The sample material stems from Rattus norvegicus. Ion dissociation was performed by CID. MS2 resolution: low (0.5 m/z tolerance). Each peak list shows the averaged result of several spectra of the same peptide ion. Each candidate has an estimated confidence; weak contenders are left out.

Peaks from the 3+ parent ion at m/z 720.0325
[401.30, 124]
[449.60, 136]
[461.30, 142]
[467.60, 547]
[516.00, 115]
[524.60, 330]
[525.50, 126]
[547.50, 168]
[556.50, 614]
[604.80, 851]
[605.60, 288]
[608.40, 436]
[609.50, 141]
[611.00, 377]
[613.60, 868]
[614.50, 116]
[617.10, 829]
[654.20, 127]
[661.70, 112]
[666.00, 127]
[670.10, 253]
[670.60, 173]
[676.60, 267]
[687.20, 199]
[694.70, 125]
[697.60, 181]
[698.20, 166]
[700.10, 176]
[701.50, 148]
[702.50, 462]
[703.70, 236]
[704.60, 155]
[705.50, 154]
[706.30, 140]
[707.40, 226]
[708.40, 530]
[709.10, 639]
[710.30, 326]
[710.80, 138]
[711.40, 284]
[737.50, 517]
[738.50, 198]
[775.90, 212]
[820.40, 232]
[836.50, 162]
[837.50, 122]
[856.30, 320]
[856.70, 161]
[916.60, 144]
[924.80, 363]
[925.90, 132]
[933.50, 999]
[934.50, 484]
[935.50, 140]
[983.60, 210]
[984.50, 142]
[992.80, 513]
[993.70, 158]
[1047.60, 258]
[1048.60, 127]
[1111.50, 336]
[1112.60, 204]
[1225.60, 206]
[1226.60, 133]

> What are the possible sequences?
- YFHSREYKNPVEFTGKR, 99%

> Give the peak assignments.
461.30 → y4+
467.60 → y8++
524.60 → y9++
547.50 → b8-H2O++
556.50 → b8++
608.40 → y5+
609.50 → y5+ isotope
613.60 → b9++
617.10 → y15+++
666.00 → y16+++
670.10 → y11++
702.50 → b11-H2O++
737.50 → y6+
738.50 → y6+ isotope
775.90 → b12++
820.40 → b6+
836.50 → y7+
856.30 → y14++
924.80 → y15++
933.50 → y8+
934.50 → y8+ isotope
983.60 → b7+ or b16-H2O++
992.80 → b16++
1047.60 → y9+
1048.60 → y9+ isotope
1111.50 → b8+
1112.60 → b8+ isotope
1225.60 → b9+
1226.60 → b9+ isotope

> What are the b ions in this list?
b6, b8, b9, b12 and b16.

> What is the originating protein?
Flavin-containing monooxygenase 5 (Fmo5, Q8K4C0), residues 171 to 187.

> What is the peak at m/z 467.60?
The ion observed at m/z 467.60 is y8++. It represents the last 8 residues (PVEFTGKR), charge 2+.

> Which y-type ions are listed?
y4, y5, y6, y7, y8, y9, y11, y14, y15 and y16.